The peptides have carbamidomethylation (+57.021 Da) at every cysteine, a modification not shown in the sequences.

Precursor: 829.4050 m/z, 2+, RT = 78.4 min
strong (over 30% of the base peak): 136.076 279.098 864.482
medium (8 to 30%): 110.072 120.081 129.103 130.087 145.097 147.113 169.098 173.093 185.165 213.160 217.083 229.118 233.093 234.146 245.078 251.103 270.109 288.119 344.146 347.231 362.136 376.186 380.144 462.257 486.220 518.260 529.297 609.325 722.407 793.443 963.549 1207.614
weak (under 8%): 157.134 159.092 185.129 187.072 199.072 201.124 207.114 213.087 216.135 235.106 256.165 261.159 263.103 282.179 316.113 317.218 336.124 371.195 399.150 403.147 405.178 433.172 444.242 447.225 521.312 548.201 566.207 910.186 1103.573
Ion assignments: {"y1+ +K": 147.113, "y2+ +S": 234.146, "y3+ +L": 347.231, "y4+ +D": 462.257, "y5+ +F": 609.325, "y6+ +L": 722.407, "y7+ +A": 793.443, "y8+ +A": 864.482, "y9+ +V": 963.549, "y11+ +DE": 1207.614, "b2+ +YD": 279.098, "b3+ +T": 380.144, "b5+ +AD": 566.207, "y1-H2O+": 129.103, "y1-NH3+": 130.087, "y2-H2O+": 216.135, "y4-H2O+": 444.242, "b3-H2O+": 362.136, "b4-H2O+": 433.172, "b5-H2O+": 548.201, "a2+": 251.103, "TA-CO internal": 145.097, "AL-CO internal": 157.134, "TA internal": 173.093, "AL internal": 185.129, "AD internal": 187.072, "DT-H2O internal": 199.072, "LS internal": 201.124, "DT internal": 217.083, "EV internal": 229.118, "FD-CO internal": 235.106, "DE internal": 245.078, "AAL internal": 256.165, "LF internal": 261.159, "FD internal": 263.103, "DTA-H2O internal": 270.109, "DTA internal": 288.119, "ADE internal": 316.113, "DEV internal": 344.146, "EVAA internal": 371.195, "LFD internal": 376.186, "DTAD internal": 403.147, "ALFD internal": 447.225, "Imm-F": 120.081, "Imm-Y": 136.076}
Possible sequences:
- YDTADEVAALFDLSK	0.99
Elemental formula: C74H112N16O27
Monoisotopic mass: 1656.7883 Da
Error: +4.3 ppm
Explained intensity: 83%
Bond coverage: 13 of 14
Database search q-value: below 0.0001

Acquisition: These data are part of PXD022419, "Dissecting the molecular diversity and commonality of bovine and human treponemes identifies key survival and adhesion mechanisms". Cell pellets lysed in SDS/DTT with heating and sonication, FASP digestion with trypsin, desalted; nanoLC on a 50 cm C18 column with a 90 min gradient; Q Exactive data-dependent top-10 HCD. Experimental condition: material: cell pellet. Cleaved with trypsin. The mass spectrometer used for acquisition was Q Exactive.